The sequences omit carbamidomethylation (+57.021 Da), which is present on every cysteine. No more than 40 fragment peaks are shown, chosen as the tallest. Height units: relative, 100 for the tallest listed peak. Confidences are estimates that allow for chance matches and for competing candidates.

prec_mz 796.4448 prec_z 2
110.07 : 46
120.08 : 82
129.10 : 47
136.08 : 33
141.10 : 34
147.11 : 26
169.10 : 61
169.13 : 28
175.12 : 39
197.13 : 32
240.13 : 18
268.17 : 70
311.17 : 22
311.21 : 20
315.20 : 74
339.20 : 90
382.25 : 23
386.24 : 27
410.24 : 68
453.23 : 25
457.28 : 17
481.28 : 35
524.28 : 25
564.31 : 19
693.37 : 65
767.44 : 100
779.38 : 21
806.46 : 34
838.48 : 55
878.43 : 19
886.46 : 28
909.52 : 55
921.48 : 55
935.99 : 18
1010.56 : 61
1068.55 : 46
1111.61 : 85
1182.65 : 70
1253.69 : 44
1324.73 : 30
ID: APVAAATTAAPAAAAAPAK, 0.99
PTMs: none
Elemental formula: C70H118N20O22
Order taken from the database: A1-P2, P11-A14, P17-A18
Peak assignments:
110.07 : 46 unassigned
120.08 : 82 unassigned
129.10 : 47 y1-H2O
136.08 : 33 unassigned
141.10 : 34 a2
147.11 : 26 y1
169.10 : 61 b2
169.13 : 28 int. PV-CO
175.12 : 39 unassigned
197.13 : 32 int. PV
240.13 : 18 int. AAP
268.17 : 70 b3
311.17 : 22 int. AAPA
311.21 : 20 a4
315.20 : 74 y3
339.20 : 90 b4
382.25 : 23 unassigned
386.24 : 27 y4
410.24 : 68 b5
453.23 : 25 unassigned
457.28 : 17 y5
481.28 : 35 b6
524.28 : 25 unassigned
564.31 : 19 b7-H2O
693.37 : 65 unassigned
767.44 : 100 y9
779.38 : 21 unassigned
806.46 : 34 unassigned
838.48 : 55 y10
878.43 : 19 unassigned
886.46 : 28 unassigned
909.52 : 55 y11
921.48 : 55 unassigned
935.99 : 18 unassigned
1010.56 : 61 y12
1068.55 : 46 unassigned
1111.61 : 85 y13
1182.65 : 70 y14
1253.69 : 44 y15
1324.73 : 30 y16

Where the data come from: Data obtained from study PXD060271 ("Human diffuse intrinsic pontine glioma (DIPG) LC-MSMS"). Sample source (organism): Homo sapiens. Conditions of this sample: material: cells; extract: anti-Flag immunoprecipitation. Peptides were produced with trypsin as the protease. Note that the data were acquired on Q Exactive HF with HCD fragmentation.